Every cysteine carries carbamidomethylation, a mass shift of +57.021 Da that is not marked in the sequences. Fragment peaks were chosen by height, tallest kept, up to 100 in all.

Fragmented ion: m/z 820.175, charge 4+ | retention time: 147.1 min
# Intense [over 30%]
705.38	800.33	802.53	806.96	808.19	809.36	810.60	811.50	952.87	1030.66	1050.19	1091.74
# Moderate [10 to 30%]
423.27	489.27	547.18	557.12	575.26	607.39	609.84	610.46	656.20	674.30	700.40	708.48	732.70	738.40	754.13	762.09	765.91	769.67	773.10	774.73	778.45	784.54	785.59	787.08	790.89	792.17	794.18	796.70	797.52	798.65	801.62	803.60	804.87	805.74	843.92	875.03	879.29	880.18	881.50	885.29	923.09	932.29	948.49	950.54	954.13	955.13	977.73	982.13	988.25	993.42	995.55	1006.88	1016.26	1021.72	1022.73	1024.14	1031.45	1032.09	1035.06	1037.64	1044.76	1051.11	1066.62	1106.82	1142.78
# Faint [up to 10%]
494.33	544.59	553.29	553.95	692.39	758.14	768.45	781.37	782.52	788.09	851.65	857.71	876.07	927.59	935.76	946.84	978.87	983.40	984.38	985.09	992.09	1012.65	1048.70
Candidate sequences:
  QEHQVLLQELPGSEHIEMLAN[+0.9840]ATTLAYLK (prob. 80%)
Precursor neutral mass: 3276.671 Da
Assigned peaks: {"423.27": "y_3", "494.33": "y_4", "607.39": "y_5", "708.48": "y_6", "800.33": "b_21+++", "809.36": "y_7", "982.13": "y_18++", "995.55": "y_9", "1030.66": "y_19++", "1050.19": "b_18++", "1066.62": "y_10", "1106.82": "b_19++"}

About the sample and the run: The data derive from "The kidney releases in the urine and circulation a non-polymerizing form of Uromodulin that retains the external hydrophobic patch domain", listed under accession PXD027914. Taxon: Homo sapiens. Conditions of this sample: method: Orbitrap Fusion Lumos, trypsin digest, CID. Enzyme: trypsin. Acquired with CID fragmentation. The fragment scans are low resolution (about ±0.5 m/z).